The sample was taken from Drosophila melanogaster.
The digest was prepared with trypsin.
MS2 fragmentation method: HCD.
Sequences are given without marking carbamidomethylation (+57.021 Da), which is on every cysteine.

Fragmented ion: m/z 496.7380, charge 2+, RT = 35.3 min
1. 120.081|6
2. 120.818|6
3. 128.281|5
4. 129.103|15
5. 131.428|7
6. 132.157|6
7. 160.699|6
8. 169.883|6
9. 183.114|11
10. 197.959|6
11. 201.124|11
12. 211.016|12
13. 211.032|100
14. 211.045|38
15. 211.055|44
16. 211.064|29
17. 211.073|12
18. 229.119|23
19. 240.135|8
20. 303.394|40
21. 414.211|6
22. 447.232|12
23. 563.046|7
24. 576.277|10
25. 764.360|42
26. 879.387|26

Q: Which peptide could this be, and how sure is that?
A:
1. LDSTEGNTR (firm)

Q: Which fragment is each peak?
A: [(201.124, "a2"), (229.119, "b2"), (447.232, "y4"), (576.277, "y5"), (764.360, "y7"), (879.387, "y8")]

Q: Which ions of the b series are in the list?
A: b2.

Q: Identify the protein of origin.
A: Alpha-mannosidase (LManII, Q8IPB7), residues 582 to 590.